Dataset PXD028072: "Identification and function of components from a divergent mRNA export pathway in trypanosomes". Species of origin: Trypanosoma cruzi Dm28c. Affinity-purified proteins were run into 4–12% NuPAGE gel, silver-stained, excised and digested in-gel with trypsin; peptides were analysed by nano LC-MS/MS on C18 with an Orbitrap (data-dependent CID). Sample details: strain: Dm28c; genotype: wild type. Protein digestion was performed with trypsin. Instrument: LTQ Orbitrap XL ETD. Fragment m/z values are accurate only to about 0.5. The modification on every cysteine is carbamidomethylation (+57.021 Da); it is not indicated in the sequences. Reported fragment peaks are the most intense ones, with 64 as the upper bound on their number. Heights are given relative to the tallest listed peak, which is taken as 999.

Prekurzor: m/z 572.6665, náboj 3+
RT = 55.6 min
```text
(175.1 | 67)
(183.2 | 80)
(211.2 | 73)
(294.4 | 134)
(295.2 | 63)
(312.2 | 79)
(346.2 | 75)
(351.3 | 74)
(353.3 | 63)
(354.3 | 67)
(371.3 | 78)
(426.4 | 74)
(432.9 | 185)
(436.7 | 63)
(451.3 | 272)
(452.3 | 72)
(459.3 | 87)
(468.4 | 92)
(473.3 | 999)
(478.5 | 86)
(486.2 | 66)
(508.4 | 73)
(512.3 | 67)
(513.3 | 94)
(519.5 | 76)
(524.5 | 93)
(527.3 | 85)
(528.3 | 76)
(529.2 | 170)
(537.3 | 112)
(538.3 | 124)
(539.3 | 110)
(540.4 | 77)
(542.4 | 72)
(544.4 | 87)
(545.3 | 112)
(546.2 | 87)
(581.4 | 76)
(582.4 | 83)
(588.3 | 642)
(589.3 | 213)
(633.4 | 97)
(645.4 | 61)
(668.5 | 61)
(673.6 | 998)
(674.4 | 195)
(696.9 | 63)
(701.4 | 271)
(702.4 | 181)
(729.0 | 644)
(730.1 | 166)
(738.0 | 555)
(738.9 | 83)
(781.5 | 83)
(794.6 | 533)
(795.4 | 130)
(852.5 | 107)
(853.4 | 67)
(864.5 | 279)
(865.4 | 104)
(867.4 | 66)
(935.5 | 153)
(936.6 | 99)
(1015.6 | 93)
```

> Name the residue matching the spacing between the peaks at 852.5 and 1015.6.
Between the peaks lies a gap of 163.1, matching tyrosine (Y), for which the residue mass is 163.1.

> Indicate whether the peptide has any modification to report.
No, nothing to report.

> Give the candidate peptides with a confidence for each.
KIEPLSLAYLHYLR, probability 99%

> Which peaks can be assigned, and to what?
175.1 [y1]; 451.3 [y3]; 588.3 [y4]; 701.4 [y5]; 351.3 [y5++]; 864.5 [y6]; 432.9 [y6++]; 935.5 [y7]; 468.4 [y7++]; 673.6 [y11++]; 738.0 [y12++]; 794.6 [y13++]; 371.3 [b3]; 581.4 [b5]; 668.5 [b6]; 781.5 [b7]; 852.5 [b8]; 1015.6 [b9]; 508.4 [b9++]; 633.4 [b11++]; 729.0 [y12-H2O++]; 353.3 [b3-H2O]; 354.3 [b3-NH3]; 452.3 [y3 iso1]; 589.3 [y4 iso1]; 853.4 [b8 iso1]; 865.4 [y6 iso1]; 936.6 [y7 iso1]

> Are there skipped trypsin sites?
Missed cleavages: 1; C-terminal to K1.

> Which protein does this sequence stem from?
Prostaglandin F2alpha synthase (TCDM_00059, V5BT91), residues 274 to 287.